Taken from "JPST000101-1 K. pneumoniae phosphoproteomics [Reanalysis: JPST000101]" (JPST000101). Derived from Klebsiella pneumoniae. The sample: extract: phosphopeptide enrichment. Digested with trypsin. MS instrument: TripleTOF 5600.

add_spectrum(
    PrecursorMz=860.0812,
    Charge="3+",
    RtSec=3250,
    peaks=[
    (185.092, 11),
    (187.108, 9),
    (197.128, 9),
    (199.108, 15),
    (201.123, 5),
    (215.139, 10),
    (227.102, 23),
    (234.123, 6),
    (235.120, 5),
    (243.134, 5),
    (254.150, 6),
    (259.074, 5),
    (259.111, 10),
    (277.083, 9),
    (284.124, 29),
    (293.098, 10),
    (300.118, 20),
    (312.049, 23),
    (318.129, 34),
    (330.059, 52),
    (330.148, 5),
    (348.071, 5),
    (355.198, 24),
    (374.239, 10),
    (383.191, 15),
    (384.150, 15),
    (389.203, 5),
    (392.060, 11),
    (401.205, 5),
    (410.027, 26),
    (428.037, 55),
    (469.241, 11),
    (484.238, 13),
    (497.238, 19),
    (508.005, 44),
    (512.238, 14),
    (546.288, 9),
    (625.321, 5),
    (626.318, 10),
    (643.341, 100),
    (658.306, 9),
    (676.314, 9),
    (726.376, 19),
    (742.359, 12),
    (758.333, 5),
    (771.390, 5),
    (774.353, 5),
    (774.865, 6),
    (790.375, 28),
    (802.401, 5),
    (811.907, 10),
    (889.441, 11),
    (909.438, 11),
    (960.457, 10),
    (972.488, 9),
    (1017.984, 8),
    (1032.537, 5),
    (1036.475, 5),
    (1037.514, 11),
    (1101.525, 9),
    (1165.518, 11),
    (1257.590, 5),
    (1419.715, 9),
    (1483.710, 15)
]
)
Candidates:
* TTDVTGTIELPEGVEM(+15.99)VM(+15.99)PGDNIK: 90%
Mods: oxidation on M16 and oxidation on M18 | Elemental formula: C108H180N26O42S2 | Calculated monoisotopic mass: 2577.2190 Da | Intensity explained: 45% | Backbone bonds with an ion: 10 of 23 | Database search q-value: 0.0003 | Protein: Elongation factor Tu (tufA, A6TEX7) | Position in protein: 335-358 | Organism: Klebsiella pneumoniae | Precursor neutral mass: 2577.222 Da
Marked peaks: y6 = 643.341 | b3 = 318.129 | internal PEG = 284.124 | y7 = 790.375 | b3-H2O = 300.118 | internal PGDNI = 497.238 | y7-CH4SO = 726.376 | internal PEGV = 383.191 | internal PGDN = 384.150 | y14-CH4SO = 1483.710 | y14-CH4SO++ = 742.359 | y8 = 889.441 | b2-H2O = 185.092 | y10 = 1165.518 | y3 = 374.239 | y6-NH3 = 626.318 | b7 = 676.314 | y5 = 546.288 | b7-H2O = 658.306 | y10-CH4SO = 1101.525 | y14++ = 774.353 | y6-H2O = 625.321 | y9 = 1036.475 | b8-H2O = 771.390 | internal GTIE = 401.205